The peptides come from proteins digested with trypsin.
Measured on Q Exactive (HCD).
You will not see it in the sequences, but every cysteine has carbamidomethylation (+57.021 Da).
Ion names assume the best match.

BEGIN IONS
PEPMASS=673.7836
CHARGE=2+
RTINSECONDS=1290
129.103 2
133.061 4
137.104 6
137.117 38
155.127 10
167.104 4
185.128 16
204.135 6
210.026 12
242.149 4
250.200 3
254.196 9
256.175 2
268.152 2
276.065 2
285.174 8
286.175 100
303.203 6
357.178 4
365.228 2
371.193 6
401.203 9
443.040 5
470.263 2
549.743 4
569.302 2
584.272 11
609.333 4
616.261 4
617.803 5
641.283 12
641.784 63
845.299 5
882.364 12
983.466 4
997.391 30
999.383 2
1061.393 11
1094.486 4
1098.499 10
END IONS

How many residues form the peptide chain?
Number of residues: 10.

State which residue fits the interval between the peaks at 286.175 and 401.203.
Peak-to-peak difference 115.028; matches aspartate (D), residue mass 115.027.

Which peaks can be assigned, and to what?
185.128 = y1 | 286.175 = y2 | 401.203 = y3 | 276.065 = b2 | 1061.393 = b8 | 882.364 = b7-CH4SO | 997.391 = b8-CH4SO | 641.784 = p-CH4SO²⁺

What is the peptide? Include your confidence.
DCM(ox)R(+10)ELDDTR(+10)
Conf.: 0.99
Other candidates: none close

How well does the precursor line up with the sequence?
Taking 673.7825 as the calculated m/z, the error equals +1.6 ppm.

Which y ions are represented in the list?
y1, y2 and y3.

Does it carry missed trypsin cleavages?
Count: 0.